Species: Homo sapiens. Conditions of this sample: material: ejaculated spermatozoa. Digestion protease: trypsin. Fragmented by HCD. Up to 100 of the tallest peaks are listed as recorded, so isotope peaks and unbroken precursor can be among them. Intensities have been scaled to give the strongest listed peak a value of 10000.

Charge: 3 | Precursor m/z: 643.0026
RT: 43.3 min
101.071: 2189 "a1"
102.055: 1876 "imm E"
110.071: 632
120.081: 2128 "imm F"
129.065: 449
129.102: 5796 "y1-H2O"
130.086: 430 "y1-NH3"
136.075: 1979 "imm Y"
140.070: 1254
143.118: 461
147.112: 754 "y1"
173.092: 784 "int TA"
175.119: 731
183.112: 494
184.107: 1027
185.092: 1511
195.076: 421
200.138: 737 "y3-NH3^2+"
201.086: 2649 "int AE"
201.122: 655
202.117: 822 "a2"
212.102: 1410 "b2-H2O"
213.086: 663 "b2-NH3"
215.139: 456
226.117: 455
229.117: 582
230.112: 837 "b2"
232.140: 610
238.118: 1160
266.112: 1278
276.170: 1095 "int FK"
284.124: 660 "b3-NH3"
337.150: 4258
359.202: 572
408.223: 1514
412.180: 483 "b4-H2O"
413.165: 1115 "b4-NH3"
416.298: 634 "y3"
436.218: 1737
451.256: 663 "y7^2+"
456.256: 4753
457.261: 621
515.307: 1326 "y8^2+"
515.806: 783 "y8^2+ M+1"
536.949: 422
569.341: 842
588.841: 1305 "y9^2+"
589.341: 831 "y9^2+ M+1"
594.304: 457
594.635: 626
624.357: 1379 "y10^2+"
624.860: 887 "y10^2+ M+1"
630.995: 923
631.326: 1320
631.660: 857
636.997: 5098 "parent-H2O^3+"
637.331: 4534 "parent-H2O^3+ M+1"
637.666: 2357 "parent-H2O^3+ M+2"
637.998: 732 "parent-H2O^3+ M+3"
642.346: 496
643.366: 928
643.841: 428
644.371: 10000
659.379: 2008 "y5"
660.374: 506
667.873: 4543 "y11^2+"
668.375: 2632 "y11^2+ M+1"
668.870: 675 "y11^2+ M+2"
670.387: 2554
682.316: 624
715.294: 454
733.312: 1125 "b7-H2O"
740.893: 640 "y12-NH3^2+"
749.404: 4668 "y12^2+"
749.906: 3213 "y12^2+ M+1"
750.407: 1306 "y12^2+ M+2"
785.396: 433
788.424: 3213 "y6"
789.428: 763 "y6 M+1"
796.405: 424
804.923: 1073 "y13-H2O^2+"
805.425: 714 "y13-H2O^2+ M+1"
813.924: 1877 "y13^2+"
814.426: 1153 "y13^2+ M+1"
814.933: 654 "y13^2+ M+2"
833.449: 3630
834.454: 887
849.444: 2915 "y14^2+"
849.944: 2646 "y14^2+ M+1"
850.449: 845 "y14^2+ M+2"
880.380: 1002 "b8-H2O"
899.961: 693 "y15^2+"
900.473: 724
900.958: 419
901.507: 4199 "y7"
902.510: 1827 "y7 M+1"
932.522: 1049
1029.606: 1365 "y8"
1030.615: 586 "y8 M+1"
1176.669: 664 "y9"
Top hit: QTAEYSAFKLENERLK, confident, 99%
Modifications: none
Molecular formula: C85H135N23O28
Theoretical neutral mass: 1925.9847 Da
Precursor mass error: +0.7 ppm
Share of listed intensity explained: 63%
Cleavages seen: 13 of 15
From protein: Outer dense fiber protein 2 (ODF2, Q5BJF6)
Position in protein: 497-512
Measured neutral mass: 1925.986 Da
Order not shown by the fragments: N12-E13, R14-L15